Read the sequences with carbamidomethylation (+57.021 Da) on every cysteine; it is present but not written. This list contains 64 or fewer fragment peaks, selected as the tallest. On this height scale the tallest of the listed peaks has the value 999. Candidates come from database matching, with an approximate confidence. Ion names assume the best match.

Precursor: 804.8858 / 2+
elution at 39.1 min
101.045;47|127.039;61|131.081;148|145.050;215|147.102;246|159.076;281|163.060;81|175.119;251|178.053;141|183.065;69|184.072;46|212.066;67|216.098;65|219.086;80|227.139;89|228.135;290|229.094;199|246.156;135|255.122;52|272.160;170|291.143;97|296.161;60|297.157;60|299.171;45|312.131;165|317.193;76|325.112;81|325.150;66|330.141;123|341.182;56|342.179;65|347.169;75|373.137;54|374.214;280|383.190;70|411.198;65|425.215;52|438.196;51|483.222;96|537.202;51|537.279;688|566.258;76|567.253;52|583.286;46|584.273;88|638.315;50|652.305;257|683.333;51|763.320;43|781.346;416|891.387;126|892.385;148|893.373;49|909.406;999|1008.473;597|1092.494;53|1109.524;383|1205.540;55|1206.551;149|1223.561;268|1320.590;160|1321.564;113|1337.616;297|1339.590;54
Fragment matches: [(131.081, "a2"), (159.076, "b2"), (175.119, "y1"), (216.098, "internal-NT"), (228.135, "internal-IN"), (229.094, "internal-NN"), (246.156, "y2"), (272.160, "b3"), (299.171, "internal-AIN"), (312.131, "internal-NNT-18"), (317.193, "y3"), (330.141, "internal-NNT"), (342.179, "internal-INN"), (373.137, "internal-QED"), (374.214, "y4"), (483.222, "b5-17"), (537.279, "y5"), (583.286, "b6-18"), (652.305, "y6"), (683.333, "b7-17"), (781.346, "y7"), (891.387, "y8-18"), (892.385, "y8-17"), (909.406, "y8"), (1008.473, "y9"), (1092.494, "y10-17"), (1109.524, "y10"), (1223.561, "y11"), (1320.590, "y12-17"), (1337.616, "y12")]
Peptide call: SAINNTVQEDYGAAR
Chance of being right: 99%
PTMs: none
Chemical formula: C66H105N21O26
Theoretical neutral mass: 1607.7540 Da
Error: +1.9 ppm
Backbone bonds with an ion: 13 of 14
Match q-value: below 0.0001
Protein: AAA+ ATPase domain-containing protein (CHLRE_16g685450v5, A0A2K3CUR8)
Residues: 539-553
Taxon: Chlamydomonas reinhardtii
Order not shown by the fragments: S1-A2

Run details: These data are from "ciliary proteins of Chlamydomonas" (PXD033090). The analysed material came from Chlamydomonas reinhardtii. Recorded for this sample: strain: 21gr (CC-1690, mt+); genotype: wild type; material: cilia. The sample was digested using trypsin. Note that the data were acquired on Q Exactive HF with HCD fragmentation.